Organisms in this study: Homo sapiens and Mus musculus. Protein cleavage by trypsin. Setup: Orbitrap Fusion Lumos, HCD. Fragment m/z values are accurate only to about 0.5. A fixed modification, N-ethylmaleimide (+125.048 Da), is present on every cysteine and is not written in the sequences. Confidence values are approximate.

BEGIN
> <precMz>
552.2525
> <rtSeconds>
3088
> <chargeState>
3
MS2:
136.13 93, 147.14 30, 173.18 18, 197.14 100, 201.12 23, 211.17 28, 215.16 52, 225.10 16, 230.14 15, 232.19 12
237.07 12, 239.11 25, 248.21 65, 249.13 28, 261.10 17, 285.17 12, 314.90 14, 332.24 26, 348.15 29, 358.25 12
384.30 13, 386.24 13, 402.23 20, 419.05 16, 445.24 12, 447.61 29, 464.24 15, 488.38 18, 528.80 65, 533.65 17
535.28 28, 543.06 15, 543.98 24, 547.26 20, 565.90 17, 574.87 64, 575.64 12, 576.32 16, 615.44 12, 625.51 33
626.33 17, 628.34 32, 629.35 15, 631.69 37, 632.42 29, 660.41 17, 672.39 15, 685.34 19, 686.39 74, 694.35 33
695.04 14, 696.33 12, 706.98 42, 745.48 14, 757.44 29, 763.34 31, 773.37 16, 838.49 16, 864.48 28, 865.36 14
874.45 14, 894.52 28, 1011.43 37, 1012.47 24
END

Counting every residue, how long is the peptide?
Residues: 13.

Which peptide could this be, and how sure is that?
1. EIYTHFTCATDTK: 99%

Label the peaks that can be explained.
[(147.14, "y1"), (248.21, "y2"), (464.24, "y4"), (535.28, "y5"), (864.48, "y7"), (1011.43, "y8"), (574.87, "y9²⁺"), (625.51, "y10²⁺"), (706.98, "y11²⁺"), (230.14, "y2-H2O"), (225.10, "b2-H2O"), (773.37, "b6-H2O"), (874.45, "b7-H2O"), (215.16, "a2"), (763.34, "y6 or y12²⁺"), (136.13, "immonium Y"), (865.36, "y7 13C"), (1012.47, "y8 13C")]

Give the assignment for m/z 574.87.
The ion y9²⁺ accounts for m/z 574.87: the last 9 residues (HFTCATDTK), charge 2+.

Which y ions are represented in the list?
y1, y2, y4, y5, y7, y8, y9, y10 and y11.